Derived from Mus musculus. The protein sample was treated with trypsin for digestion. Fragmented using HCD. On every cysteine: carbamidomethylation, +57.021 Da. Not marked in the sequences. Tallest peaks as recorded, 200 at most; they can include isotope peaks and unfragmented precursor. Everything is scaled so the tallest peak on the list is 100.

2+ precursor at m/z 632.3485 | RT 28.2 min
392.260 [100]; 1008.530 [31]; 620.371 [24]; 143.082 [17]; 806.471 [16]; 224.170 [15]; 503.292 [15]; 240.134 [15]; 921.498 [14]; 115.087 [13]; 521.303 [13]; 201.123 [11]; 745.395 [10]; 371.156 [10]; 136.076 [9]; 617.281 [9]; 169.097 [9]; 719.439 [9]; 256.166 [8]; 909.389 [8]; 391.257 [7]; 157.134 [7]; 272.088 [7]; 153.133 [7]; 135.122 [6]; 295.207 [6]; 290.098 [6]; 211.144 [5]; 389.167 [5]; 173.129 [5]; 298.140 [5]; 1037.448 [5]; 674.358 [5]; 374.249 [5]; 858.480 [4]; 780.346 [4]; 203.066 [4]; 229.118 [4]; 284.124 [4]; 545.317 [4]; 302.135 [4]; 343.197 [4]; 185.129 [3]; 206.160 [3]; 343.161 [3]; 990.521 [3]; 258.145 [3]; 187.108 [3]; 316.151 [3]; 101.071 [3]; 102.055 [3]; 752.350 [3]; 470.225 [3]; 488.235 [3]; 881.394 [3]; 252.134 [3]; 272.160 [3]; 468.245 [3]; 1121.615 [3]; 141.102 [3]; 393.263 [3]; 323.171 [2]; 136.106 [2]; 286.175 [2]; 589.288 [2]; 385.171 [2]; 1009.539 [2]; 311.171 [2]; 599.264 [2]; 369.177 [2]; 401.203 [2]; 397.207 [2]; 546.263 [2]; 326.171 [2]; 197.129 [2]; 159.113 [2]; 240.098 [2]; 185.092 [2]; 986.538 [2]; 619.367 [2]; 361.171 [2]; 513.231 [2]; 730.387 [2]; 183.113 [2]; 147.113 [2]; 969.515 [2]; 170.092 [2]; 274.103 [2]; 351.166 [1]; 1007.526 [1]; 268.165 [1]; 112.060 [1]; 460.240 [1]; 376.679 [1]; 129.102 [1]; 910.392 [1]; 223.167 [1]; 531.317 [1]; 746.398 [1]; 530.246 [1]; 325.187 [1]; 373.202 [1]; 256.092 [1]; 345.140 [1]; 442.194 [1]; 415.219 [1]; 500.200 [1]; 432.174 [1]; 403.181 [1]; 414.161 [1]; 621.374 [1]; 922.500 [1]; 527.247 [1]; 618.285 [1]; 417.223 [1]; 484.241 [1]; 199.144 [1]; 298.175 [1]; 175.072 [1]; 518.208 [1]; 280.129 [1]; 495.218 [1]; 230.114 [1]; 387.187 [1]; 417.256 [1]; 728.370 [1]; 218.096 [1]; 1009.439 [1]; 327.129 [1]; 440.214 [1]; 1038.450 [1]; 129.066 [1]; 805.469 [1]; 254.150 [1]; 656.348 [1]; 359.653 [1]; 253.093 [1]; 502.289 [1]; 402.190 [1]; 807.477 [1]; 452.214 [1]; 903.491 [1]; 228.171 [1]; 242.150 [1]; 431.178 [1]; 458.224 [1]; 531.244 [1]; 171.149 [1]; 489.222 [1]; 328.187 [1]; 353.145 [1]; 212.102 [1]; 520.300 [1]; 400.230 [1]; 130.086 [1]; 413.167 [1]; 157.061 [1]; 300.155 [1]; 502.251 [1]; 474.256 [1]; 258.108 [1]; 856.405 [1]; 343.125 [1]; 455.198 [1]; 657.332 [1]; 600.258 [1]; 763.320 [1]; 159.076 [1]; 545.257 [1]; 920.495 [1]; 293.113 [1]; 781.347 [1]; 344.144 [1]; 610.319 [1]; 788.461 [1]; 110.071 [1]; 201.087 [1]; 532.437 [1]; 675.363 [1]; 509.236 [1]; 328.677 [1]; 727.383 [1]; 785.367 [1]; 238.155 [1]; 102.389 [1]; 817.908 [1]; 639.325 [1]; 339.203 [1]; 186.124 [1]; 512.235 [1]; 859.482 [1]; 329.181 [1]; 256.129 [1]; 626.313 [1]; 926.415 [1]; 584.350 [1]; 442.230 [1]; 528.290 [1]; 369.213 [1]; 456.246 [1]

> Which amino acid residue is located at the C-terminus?
It is lysine (K).

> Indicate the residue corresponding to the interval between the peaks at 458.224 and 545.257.
Spacing 87.033 -> serine (S), residue mass 87.032.

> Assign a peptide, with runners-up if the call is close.
AAISDSVVEPAAK[+6.0201] (99%)

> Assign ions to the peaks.
153.133 -> y(1); 224.170 -> y(2); 295.207 -> y(3); 392.260 -> y(4); 521.303 -> y(5); 620.371 -> y(6); 719.439 -> y(7); 806.471 -> y(8); 921.498 -> y(9); 1008.530 -> y(10); 1121.615 -> y(11); 143.082 -> b(2); 256.166 -> b(3); 343.197 -> b(4); 458.224 -> b(5); 545.257 -> b(6); 135.122 -> y(1)-H2O; 136.106 -> y(1)-NH3; 206.160 -> y(2)-H2O; 374.249 -> y(4)-H2O; 503.292 -> y(5)-H2O; 788.461 -> y(8)-H2O; 903.491 -> y(9)-H2O; 990.521 -> y(10)-H2O; 238.155 -> b(3)-H2O; 325.187 -> b(4)-H2O; 440.214 -> b(5)-H2O; 527.247 -> b(6)-H2O; 626.313 -> b(7)-H2O; 115.087 -> a(2); 228.171 -> a(3); 141.102 -> int PA-CO; 157.134 -> int AI-CO; 159.113 -> int SV-CO; 169.097 -> int PA; 171.149 -> int VV-CO; 173.129 -> int IS-CO; 175.072 -> int SD-CO; 183.113 -> int IS-H2O; 185.129 -> int AI; 187.108 -> int SV; 199.144 -> int VV; 201.123 -> int IS; 203.066 -> int SD; 229.118 -> int VE; 240.134 -> int PAA; 254.150 -> int AIS-H2O; 268.165 -> int SVV-H2O; 272.088 -> int SDS-H2O; 272.160 -> int AIS; 280.129 -> int EPA-H2O; 284.124 -> int DSV-H2O; 286.175 -> int SVV; 290.098 -> int SDS; 298.140 -> int EPA; 302.135 -> int DSV; 316.151 -> int ISD; 326.171 -> int VEP; 328.187 -> int VVE; 369.177 -> int EPAA; 387.187 -> int AISD; 389.167 -> int SDSV; 397.207 -> int VEPA; 401.203 -> int DSVV; 403.181 -> int ISDS; 415.219 -> int SVVE; 102.055 -> imm. E; 393.263 -> y(4) iso1; 621.374 -> y(6) iso1; 807.477 -> y(8) iso1; 922.500 -> y(9) iso1; 1009.539 -> y(10) iso1